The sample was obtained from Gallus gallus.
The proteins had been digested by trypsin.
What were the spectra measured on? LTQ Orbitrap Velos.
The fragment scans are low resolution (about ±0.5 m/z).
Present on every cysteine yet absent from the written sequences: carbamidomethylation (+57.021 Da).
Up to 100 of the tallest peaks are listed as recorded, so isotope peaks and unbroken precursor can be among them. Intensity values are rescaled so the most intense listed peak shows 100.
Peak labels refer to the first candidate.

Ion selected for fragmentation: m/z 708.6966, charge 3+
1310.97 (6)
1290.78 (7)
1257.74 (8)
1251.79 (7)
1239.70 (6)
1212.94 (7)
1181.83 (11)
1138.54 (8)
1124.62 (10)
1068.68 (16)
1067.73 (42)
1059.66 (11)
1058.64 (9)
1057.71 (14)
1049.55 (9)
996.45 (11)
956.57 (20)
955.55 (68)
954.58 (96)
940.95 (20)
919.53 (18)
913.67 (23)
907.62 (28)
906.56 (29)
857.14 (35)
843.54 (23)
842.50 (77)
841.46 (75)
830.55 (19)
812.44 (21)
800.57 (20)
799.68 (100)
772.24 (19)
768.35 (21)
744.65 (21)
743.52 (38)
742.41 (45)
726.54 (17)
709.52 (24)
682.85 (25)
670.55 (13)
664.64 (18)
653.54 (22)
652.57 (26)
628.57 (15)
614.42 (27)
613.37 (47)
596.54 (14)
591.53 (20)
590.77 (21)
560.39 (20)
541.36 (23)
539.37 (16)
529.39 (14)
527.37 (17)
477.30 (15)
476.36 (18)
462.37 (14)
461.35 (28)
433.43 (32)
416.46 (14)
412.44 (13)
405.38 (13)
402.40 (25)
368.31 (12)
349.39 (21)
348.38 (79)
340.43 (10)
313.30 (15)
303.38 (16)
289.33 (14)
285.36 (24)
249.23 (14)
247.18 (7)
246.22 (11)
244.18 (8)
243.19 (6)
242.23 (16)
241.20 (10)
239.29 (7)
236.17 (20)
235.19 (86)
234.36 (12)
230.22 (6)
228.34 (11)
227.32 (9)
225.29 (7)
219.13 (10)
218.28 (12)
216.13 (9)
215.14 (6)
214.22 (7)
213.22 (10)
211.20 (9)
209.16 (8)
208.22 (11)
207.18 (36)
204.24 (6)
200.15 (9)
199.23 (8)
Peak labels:
| m/z | ion |
|---|---|
| 799.68 | y15^2 |
| 1067.73 | b11 |
| 857.14 | y16^2 |
| 906.56 | y17^2 |
| 652.57 | y6 |
| 402.40 | y4 |
| 913.67 | y8 |
| 812.44 | y7 |
| 527.37 | b6 |
| 1068.68 | b11+i |
| 539.37 | y5 |
| 313.30 | b4 |
| 1057.71 | y10 |
| 529.39 | y10^2 |
| 289.33 | y3 |
| 412.44 | b5 |
| 218.28 | y2 |
| 1124.62 | b12 |
| 200.15 | b3 |
| 1058.64 | y10+i |
| 1257.74 | y12 |
| 1239.70 | y12-H2O |
Sequences that fit:
1. AGALVDPKDAEGSTCLHLAAK, secure
Chemical formula: C90H150N26O31S; Monoisotopic mass: 2123.0681 Da; Precursor mass error: -0.1 ppm; Intensity explained: 22%; Backbone bonds with an ion: 14 of 20; Stretches of unproven order: A1-A3, P7-D9, A10-E11, A20-K21